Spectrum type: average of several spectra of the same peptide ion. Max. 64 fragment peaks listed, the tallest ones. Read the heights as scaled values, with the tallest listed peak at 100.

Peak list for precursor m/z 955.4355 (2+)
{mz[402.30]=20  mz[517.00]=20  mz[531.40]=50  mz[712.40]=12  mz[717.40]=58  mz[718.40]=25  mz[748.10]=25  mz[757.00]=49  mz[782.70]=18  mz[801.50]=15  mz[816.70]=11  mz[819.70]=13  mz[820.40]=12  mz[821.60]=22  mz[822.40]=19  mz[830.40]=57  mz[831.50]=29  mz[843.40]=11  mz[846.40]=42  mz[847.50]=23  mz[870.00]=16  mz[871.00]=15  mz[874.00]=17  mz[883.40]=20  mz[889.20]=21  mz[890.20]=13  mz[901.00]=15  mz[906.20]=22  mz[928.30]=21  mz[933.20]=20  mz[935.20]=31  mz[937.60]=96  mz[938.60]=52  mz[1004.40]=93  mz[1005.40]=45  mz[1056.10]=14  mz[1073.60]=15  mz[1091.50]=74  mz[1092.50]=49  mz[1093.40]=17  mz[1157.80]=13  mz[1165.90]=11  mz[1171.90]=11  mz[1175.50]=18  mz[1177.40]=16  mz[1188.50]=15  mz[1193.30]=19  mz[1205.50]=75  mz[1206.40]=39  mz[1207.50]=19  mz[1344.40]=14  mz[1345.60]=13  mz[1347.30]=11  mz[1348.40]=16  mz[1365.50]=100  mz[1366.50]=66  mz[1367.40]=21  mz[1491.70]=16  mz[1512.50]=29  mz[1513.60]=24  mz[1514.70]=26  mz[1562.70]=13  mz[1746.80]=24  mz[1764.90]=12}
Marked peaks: 402.30: y4+, 531.40: y5+, 717.40: y7+, 846.40: y8+, 1004.40: y10+, 1091.50: y11+, 1205.50: y12+, 1365.50: y13+, 1512.50: y14+, 757.00: y14++, 830.40: y15++, 1746.80: y16+, 874.00: y16++, 906.20: b7+, 1193.30: b10+, 1188.50: y12-NH3+, 889.20: b7-NH3+, 1175.50: b10-H2O+, 718.40: y7+ iso1, 847.50: y8+ iso1, 890.20: b7-NH3+ iso1, 1005.40: y10+ iso1, 1092.50: y11+ iso1, 1206.40: y12+ iso1, 1366.50: y13+ iso1, 1513.60: y14+ iso1
Call: YSFFC(cam)NSGTESVEAALK, probability 0.99
Mods: carbamidomethylation on C5 | Formula: C84H124N20O29S | Explained intensity: 59% | Protein: Putrescine aminotransferase (patA, P42588) | Residues: 143-159

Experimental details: organism=Escherichia coli. Fragmentation | CID. Fragment masses are of low resolution, good to about 0.5 m/z.